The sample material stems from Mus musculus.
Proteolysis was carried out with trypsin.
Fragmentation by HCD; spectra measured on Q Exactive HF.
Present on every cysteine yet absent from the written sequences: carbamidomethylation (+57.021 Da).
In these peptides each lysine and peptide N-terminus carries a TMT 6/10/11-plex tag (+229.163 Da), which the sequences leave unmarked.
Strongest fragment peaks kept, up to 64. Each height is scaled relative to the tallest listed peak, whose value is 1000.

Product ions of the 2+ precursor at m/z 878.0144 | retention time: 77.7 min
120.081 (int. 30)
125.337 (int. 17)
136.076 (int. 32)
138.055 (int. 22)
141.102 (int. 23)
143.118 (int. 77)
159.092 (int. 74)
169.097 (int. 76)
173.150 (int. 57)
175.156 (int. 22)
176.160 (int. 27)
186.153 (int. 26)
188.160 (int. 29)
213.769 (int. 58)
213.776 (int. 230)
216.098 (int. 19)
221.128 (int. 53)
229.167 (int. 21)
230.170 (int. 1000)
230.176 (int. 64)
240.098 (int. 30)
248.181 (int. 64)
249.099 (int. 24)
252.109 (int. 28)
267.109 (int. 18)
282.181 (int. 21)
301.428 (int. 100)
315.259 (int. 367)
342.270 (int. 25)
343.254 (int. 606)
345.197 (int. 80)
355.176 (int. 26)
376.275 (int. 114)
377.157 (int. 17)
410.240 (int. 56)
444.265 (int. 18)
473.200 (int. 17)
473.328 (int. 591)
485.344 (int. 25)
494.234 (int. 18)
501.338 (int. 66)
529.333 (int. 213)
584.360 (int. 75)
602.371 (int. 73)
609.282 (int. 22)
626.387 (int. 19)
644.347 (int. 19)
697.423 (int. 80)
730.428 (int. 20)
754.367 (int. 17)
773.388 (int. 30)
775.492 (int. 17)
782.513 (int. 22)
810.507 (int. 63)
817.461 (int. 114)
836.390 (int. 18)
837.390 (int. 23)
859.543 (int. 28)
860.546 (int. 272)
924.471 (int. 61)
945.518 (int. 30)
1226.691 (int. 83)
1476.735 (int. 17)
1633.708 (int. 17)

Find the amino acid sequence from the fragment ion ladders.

Converting the precursor at m/z 878.0144 (2+) to neutral mass gives 1754.014 Da.

Starting from water plus a proton (19.018), the y series reads from the C-terminus:
y1 376.275: +357.257 = K(+229.16)
y2 473.328: +97.053 = P
y3 602.371: +129.043 = E
y4 730.428: +128.057 = Q
y5 817.461: +87.033 = S
y6 945.518: +128.057 = Q
y 1226.691: +281.173 = a stretch of undetermined residues
From the last y ion up to MH+: 528.33 = a gap that may be L/I + W, after taking off the terminal +229.16 (this step gives no order)

The b ladder begins at 1.007 (a proton) and is read from the N-terminus:
b1 343.254: +342.247 = L/I with the terminal +229.16
b2 529.333: +186.079 = W
b3 626.387: +97.054 = P
b4 697.423: +71.036 = A
b5 810.507: +113.084 = L/I

It matches IWPALQSQEPK, which is 1754.013 Da by calculation. The steps do not tell L from I, so the letters chosen there are not shown by the ladders.

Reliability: 99%
Fragment annotation:
| m/z | ion |
|---|---|
| 230.170 | intact tag |
| 343.254 | b1 |
| 473.328 | y2 |
| 315.259 | a1 |
| 529.333 | b2 |
| 376.275 | y1 |
| 817.461 | y5 |
| 1226.691 | y9 |
| 697.423 | b4 |
| 169.097 | internal PA |
| 584.360 | y3-18 |
| 159.092 | Imm-W |
| 602.371 | y3 |
| 501.338 | a2 |
| 810.507 | b5 |
| 410.240 | internal PALQ |
| 945.518 | y6 |
| 355.176 | internal WPA |
| 141.102 | internal PA-28 |
| 782.513 | a5 |
| 282.181 | internal PAL |
| 730.428 | y4 |
| 626.387 | b3 |
| 216.098 | internal QS |
| 473.200 | internal QSQE |